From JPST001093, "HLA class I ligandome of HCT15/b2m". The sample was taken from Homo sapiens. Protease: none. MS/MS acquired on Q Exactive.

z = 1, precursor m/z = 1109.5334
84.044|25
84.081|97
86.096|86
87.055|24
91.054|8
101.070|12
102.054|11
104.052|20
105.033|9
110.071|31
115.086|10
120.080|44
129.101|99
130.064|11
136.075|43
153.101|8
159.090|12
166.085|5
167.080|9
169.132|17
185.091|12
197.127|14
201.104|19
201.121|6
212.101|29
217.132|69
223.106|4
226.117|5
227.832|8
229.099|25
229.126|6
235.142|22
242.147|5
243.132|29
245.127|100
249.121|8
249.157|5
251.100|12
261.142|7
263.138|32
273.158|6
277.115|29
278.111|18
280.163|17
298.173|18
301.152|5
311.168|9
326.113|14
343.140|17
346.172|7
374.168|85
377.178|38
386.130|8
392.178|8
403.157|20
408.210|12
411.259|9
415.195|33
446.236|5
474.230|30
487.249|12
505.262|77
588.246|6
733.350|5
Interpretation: VYNPMPFEL (99%)
Precursor mass error: -0.2 ppm
Protein match: Trafficking protein particle complex subunit 9 (TRAPPC9, Q96Q05)
Position in protein: 605-613
Species: Homo sapiens
Observed mass: 1108.526 Da
Interpreted peaks: 84.044 immonium E-H2O | 86.096 immonium L/I | 87.055 immonium N | 102.054 immonium E | 104.052 immonium M | 120.080 immonium F | 136.075 immonium Y | 235.142 a2 | 243.132 y2-H2O | 261.142 y2 | 263.138 b2 | 343.140 NPM internal | 374.168 PFE internal | 377.178 b3 | 408.210 y3 | 446.236 a4 | 474.230 b4 | 487.249 y4-H2O | 505.262 y4 | 588.246 b5-NH3 | 733.350 y6